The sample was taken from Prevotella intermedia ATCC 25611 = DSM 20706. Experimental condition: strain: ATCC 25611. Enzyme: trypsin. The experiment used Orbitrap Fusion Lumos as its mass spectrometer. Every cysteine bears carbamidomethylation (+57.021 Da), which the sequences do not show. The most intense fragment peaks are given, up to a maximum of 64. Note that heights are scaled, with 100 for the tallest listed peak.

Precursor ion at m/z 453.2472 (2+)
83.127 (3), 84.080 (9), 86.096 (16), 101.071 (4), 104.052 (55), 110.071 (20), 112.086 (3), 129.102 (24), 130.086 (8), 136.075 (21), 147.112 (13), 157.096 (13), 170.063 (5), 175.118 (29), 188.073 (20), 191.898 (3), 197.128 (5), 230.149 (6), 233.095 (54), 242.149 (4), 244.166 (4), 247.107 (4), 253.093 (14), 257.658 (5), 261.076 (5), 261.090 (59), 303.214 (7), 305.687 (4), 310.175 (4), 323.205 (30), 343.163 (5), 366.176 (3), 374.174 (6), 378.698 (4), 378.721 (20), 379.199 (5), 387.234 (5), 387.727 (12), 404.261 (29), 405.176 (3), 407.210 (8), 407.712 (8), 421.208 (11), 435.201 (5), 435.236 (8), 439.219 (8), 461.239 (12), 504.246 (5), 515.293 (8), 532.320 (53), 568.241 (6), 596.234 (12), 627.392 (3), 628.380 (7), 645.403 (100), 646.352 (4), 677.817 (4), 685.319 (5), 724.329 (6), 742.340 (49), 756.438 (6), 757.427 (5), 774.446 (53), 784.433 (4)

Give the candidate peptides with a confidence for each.
MELQTKR, almost certain, 99%

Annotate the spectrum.
84.080 K-NH3 immonium | 86.096 L/I immonium | 101.071 Q immonium | 104.052 M immonium | 112.086 R-NH3 immonium | 175.118 y1+ | 230.149 int(TK) | 233.095 a2+ | 242.149 int(LQ) | 257.658 y4-H2O++ | 261.090 b2+ | 303.214 y2+ | 323.205 y5++ | 374.174 b3+ | 378.721 y6-H2O++ | 387.234 y3-NH3+ | 387.727 y6++ | 404.261 y3+ | 515.293 y4-NH3+ | 532.320 y4+ | 627.392 y5-H2O+ | 628.380 y5-NH3+ | 645.403 y5+ | 756.438 y6-H2O+ | 757.427 y6-NH3+ | 774.446 y6+

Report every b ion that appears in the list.
b2 and b3.